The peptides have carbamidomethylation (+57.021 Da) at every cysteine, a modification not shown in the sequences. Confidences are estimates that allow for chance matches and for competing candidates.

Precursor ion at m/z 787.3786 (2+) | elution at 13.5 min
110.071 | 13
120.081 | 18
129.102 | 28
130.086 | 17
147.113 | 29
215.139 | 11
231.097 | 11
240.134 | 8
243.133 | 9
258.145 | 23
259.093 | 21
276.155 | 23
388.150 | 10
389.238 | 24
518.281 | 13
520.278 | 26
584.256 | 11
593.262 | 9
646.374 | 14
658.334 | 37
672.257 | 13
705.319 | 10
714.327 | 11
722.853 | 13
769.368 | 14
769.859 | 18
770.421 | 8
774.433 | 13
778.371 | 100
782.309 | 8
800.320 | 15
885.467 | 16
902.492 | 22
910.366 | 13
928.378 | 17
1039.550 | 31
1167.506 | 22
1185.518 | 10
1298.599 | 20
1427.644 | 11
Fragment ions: 110.071 imm H, 120.081 imm F, 129.102 y1-H2O, 130.086 y1-NH3, 147.113 y1, 215.139 int. EL-CO, 231.097 a2, 243.133 int. EL, 258.145 y2-H2O, 259.093 b2, 276.155 y2, 388.150 b3-H2O, 389.238 y3, 518.281 y4, 520.278 y8(2+), 584.256 b9-H2O(2+), 593.262 b9(2+), 646.374 y5, 658.334 y10(2+), 672.257 b5, 705.319 b11-H2O(2+), 714.327 b11(2+), 722.853 y11(2+), 774.433 y6, 778.371 parent-H2O(2+), 782.309 b6-H2O, 800.320 b6, 885.467 y7-NH3, 902.492 y7, 910.366 b7-H2O, 928.378 b7, 1039.550 y8, 1167.506 b9-H2O, 1185.518 b9, 1298.599 b10, 1427.644 b11
Assignment: EEFEHQQKELEK (firm, 99%)
Modifications: none
Calculated mass: 1572.7420 Da
Share of listed intensity explained: 93%
Bond coverage: 10 of 11
Protein: Heat shock cognate 71 kDa protein (HSPA8, P11142)
Protein positions: 590-601
Observed mass: 1572.743 Da

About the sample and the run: The sample analysed here came from Homo sapiens. The peptides result from digestion with trypsin. Fragmentation was carried out by HCD, with Q Exactive as the instrument.